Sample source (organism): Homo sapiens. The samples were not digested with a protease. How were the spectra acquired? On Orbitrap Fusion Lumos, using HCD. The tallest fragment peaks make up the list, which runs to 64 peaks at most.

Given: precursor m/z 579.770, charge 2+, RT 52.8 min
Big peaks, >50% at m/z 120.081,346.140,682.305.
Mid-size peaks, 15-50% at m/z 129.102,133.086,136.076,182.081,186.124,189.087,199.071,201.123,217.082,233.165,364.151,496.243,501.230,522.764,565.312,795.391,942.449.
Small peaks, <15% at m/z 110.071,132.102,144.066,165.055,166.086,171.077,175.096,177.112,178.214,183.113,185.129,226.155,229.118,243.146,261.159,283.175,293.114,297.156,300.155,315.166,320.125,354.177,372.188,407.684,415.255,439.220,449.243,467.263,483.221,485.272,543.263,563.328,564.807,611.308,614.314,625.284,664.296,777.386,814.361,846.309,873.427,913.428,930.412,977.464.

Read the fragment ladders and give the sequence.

The precursor ion at m/z 579.770 carries charge 2+, so its neutral mass is 1157.525 Da.

From the C-terminus, the y series, with water plus one proton (19.018) as its origin:
y1 182.081: +163.063 = Y
y3 439.220: +257.139 = a mass that would fit E + K, or R + T
y4 496.243: +57.023 = G
y5 625.284: +129.041 = E
y6 682.305: +57.021 = G
y7 795.391: +113.086 = L/I
The last y ion falls 363.14 short of MH+, which corresponds to an unassigned stretch

The b-ion series, read from the N-terminus, with a start of 1.007 (one proton):
b2 217.082: +216.075 = a mass that would fit C + L/I, or D + T, or E + S
b3 364.151: +147.069 = F
b? 977.464: +613.313 = an unassigned stretch
From the last b ion to the whole peptide (MH+, less water): 163.06 = Y

Together the steps give <216.075>FLGEG<257.139>Y, with each open stretch written as its mass. L stands for leucine or isoleucine, which have the same mass.

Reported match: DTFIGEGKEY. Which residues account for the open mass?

216.075 = DT (calculated 216.075)
257.139 = KE (calculated 257.138)
Its calculated mass is 1157.524 Da, and the precursor gives 1157.525.

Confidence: 0.99
Assigned peaks: 120.08 is F immonium; 136.08 is Y immonium; 182.08 is y1; 186.12 is int GK; 189.09 is a2; 199.07 is b2-H2O; 217.08 is b2; 233.17 is int FI-CO; 261.16 is int FI; 293.11 is y2-H2O; 297.16 is int EGK-H2O; 300.16 is int IGE; 315.17 is int EGK; 346.14 is b3-H2O; 364.15 is b3; 372.19 is int GEGK; 439.22 is y3; 496.24 is y4; 625.28 is y5; 664.30 is y6-H2O; 682.31 is y6; 777.39 is y7-H2O; 795.39 is y7; 977.46 is b9